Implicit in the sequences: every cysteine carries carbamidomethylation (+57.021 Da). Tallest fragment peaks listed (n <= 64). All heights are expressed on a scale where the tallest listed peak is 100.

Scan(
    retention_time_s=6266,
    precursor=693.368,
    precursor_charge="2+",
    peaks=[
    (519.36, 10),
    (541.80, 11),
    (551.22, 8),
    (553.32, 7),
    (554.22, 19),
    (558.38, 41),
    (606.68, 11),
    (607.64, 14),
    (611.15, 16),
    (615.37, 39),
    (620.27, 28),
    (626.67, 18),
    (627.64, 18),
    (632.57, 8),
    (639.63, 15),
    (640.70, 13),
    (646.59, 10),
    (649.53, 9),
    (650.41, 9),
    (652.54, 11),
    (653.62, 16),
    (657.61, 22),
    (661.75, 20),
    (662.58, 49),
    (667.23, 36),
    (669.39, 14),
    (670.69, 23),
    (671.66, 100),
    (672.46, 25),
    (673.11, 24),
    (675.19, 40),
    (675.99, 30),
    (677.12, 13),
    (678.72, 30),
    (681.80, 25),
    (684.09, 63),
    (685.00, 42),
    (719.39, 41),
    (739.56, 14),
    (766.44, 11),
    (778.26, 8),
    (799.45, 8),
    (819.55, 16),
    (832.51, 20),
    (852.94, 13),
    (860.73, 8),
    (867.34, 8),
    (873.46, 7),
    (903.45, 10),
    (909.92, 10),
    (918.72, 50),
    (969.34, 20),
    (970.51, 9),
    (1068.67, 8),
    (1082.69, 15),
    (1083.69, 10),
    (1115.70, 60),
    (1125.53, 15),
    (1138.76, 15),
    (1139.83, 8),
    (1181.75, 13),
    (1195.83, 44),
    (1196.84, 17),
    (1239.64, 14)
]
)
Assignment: [+43.0058]-LNPDAIVTTDGVK [leaning, 80%]
Assigned peaks: 519.36 = y5, 554.22 = b5, 558.38 = y11++, 615.37 = y12++, 620.27 = y6, 667.23 = b6, 684.09 = parent-H2O++, 719.39 = y7, 766.44 = b7, 832.51 = y8, 867.34 = b8, 903.45 = y9, 1115.70 = y11, 1239.64 = b12

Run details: Taxon: Bacillus subtilis subsp. subtilis str. 168. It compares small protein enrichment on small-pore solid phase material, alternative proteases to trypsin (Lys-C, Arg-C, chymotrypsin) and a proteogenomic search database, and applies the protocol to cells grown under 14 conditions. The sample: strain: 168 trp+; material: cells; extract: Lys-C digest; method: LTQ Orbitrap Elite, CID. Cleavage enzyme: trypsin. Fragmentation: CID. Fragment tolerance: 0.5 m/z.